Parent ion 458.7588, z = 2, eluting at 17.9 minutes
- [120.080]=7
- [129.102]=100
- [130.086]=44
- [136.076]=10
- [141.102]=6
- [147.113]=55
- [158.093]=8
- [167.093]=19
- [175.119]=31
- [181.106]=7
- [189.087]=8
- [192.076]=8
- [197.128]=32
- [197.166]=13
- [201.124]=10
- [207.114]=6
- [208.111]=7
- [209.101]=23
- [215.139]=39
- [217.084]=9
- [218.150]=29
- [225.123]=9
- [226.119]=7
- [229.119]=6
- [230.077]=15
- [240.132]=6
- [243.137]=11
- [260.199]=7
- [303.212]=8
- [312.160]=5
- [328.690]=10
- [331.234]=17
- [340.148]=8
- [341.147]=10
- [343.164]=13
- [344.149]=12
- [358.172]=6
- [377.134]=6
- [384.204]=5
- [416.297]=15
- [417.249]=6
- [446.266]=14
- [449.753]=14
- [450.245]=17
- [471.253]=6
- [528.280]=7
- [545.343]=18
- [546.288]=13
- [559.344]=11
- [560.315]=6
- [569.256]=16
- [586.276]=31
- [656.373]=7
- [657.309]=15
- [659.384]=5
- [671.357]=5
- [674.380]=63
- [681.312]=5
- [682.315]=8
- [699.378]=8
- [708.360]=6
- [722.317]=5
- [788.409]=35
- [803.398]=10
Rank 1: KNDIDIAK
Chance of being right: 75%
Alternatives: KNDIDLAK (25%)
The sequence fits with Ile and with Leu.
Observed mass: 915.503 Da
Ions assigned, assuming the first:
mz,ion
147.113,y1
218.150,y2
331.234,y3
446.266,y4
559.344,y5
674.380,y6
788.409,y7
358.172,b3
471.253,b4
586.276,b5
699.378,b6
129.102,y1-H2O
130.086,y1-NH3
201.124,y2-NH3
656.373,y6-H2O
328.690,y6-H2O^2
226.119,b2-NH3
341.147,b3-NH3
569.256,b5-NH3
449.753,precursor-H2O^2
450.245,precursor-NH3^2
229.119,int DI
230.077,int ND
343.164,int NDI

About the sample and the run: Origin (species): Mus musculus. The sample: material: liver; extract: carbamyl-lysine peptide immunoenrichment. The peptides result from digestion with trypsin. The mass spectrometer used was Orbitrap Fusion Lumos, with HCD as the fragmentation method.